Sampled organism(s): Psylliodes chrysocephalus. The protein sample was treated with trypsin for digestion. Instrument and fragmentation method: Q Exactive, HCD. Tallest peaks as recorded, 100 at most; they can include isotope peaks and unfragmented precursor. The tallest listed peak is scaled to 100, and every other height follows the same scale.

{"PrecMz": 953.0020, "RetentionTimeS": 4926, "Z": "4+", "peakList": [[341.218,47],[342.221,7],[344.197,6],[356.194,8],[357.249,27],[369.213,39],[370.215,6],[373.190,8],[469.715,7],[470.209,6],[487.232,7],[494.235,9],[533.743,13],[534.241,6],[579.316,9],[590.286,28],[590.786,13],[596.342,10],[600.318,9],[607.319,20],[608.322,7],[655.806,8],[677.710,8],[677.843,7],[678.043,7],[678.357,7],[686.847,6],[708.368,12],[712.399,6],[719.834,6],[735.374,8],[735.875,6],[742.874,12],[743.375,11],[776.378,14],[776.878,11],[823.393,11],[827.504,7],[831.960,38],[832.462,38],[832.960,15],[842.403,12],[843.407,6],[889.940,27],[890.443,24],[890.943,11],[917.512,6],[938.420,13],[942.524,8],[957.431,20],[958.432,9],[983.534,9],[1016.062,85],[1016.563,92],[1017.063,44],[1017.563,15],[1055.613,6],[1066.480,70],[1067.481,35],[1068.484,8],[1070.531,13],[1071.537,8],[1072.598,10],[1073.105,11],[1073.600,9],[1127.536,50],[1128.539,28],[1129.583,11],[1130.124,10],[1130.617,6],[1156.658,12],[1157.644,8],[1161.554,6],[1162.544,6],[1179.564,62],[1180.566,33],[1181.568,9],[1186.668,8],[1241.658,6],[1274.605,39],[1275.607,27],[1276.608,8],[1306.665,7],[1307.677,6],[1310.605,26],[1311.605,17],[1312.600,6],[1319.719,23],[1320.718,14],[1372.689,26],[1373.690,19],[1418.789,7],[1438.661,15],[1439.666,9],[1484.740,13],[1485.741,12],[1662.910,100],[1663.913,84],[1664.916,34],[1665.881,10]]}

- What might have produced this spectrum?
  #1 HLDQLTDDQIMQLNLPTGIPFVYTLDDNLKPIK: near certain

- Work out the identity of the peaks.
  internal LNL = 341.218, internal LNL M+1 = 342.221, internal PFV = 344.197, internal QLN = 356.194, y3 = 357.249, internal LPTG = 369.213, internal LPTG M+1 = 370.215, internal QIM = 373.190, b8++ = 469.715, internal MQLN = 487.232, b4 = 494.235, b9++ = 533.743, b9++ M+1 = 534.241, b10++ = 590.286, b10++ M+1 = 590.786, b5 = 607.319, b5 M+1 = 608.322, b11++ = 655.806, y18+++ = 677.710, y18+++ M+1 = 678.043, b6 = 708.368, b12++ = 719.834, b13++ = 776.378, b13++ M+1 = 776.878, b7 = 823.393, y7 = 827.504, y14++ = 831.960, y14++ M+1 = 832.462, y14++ M+2 = 832.960, b15++ = 889.940, b15++ M+1 = 890.443, b15++ M+2 = 890.943, b8 = 938.420, y8 = 942.524, y18++ = 1016.062, y18++ M+1 = 1016.563, y18++ M+2 = 1017.063, y18++ M+3 = 1017.563, y9 = 1055.613, b9 = 1066.480, b9 M+1 = 1067.481, b9 M+2 = 1068.484, y19++ = 1072.598, y19++ M+1 = 1073.105, y19++ M+2 = 1073.600, y10 = 1156.658, b10-H2O = 1161.554, b10 = 1179.564, b10 M+1 = 1180.566, b10 M+2 = 1181.568, b11 = 1310.605, b11 M+1 = 1311.605, b11 M+2 = 1312.600, y11 = 1319.719, y11 M+1 = 1320.718, y12 = 1418.789, b12 = 1438.661, b12 M+1 = 1439.666, y14 = 1662.910, y14 M+1 = 1663.913, y14 M+2 = 1664.916
Another precursor seems to contribute: IVFHPEFLSSTNPLFGLDYEEFVR [z=3] - y6 = 842.403, y7 = 957.431, b8 = 983.534, y9 = 1127.536, y10 = 1274.605, b12 = 1372.689, y12 = 1484.740